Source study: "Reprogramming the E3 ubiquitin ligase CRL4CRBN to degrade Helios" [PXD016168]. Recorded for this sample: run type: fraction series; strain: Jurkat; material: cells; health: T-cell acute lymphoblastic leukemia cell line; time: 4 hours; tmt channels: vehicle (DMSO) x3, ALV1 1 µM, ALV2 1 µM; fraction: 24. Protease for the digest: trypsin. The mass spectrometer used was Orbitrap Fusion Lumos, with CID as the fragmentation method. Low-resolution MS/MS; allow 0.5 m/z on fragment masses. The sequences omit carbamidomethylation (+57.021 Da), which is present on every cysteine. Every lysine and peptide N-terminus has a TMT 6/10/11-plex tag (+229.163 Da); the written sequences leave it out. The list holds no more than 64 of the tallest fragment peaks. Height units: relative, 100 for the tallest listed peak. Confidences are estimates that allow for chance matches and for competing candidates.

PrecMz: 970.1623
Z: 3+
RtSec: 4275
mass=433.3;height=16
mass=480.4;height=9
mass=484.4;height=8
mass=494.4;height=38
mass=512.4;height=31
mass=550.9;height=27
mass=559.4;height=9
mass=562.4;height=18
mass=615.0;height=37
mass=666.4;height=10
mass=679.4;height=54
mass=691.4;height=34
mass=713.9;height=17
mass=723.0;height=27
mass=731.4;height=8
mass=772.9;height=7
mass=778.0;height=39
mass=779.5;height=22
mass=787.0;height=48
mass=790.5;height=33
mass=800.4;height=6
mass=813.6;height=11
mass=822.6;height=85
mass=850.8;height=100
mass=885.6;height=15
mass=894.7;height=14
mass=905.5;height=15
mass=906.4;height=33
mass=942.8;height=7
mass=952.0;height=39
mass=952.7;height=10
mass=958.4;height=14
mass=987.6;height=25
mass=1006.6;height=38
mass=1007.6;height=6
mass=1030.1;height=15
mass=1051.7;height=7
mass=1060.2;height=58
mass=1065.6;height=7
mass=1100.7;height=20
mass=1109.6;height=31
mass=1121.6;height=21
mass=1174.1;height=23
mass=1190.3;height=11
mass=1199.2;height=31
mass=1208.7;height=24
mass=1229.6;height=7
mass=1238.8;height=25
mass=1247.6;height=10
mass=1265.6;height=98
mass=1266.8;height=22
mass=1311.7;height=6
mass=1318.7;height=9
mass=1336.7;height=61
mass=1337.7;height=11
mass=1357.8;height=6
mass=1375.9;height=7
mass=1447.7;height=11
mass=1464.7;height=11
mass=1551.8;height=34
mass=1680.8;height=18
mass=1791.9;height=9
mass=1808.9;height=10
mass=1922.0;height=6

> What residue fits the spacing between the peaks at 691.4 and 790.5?
For a gap of 99.1, the match is valine (V), with residue mass 99.1.

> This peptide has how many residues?
25 residues in total.

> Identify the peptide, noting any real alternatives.
GPGAPGLAHLQESQAGSDTDVEEGK, probability 99%

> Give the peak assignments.
433.3 y(2)+, 484.4 a(4)+, 494.4 b(9)++ or b(4)-H2O+, 512.4 b(4)+, 550.9 b(10)++, 562.4 y(3)+, 615.0 b(11)++, 666.4 b(6)+, 679.4 b(12)++, 691.4 y(4)+, 713.9 b(13)-H2O++, 723.0 b(13)++, 778.0 b(14)-H2O++, 779.5 b(7)+, 787.0 b(14)++, 790.5 y(5)+, 813.6 b(15)-H2O++, 822.6 b(15)++, 850.8 b(16)++, 885.6 b(17)-H2O++, 894.7 b(17)++, 905.5 y(6)+, 952.0 b(18)++, 987.6 b(9)+, 1006.6 y(7)+, 1007.6 y(7)+ isotope, 1030.1 y(17)++, 1060.2 b(20)++, 1065.6 y(18)++, 1100.7 b(10)+, 1109.6 b(21)++, 1121.6 y(8)+, 1174.1 b(22)++, 1190.3 y(21)-H2O++, 1199.2 y(21)++, 1208.7 y(9)+, 1229.6 b(23)-H2O++, 1238.8 b(23)++, 1247.6 y(10)-H2O+, 1265.6 y(10)+, 1266.8 y(10)+ isotope, 1311.7 y(24)++, 1318.7 y(11)-H2O+, 1336.7 y(11)+, 1337.7 y(11)+ isotope, 1357.8 b(12)+, 1447.7 y(12)-NH3+, 1464.7 y(12)+, 1551.8 y(13)+, 1680.8 y(14)+, 1791.9 y(15)-NH3+, 1808.9 y(15)+, 1922.0 y(16)+

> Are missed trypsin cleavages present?
No.

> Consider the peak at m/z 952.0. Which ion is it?
The peak at m/z 952.0 comes from b(18)++, that is, the first 18 residues (GPGAPGLAHLQESQAGSD), charge 2+.

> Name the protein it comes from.
Mediator of DNA damage checkpoint protein 1 (MDC1, Q14676), residues 360 to 384.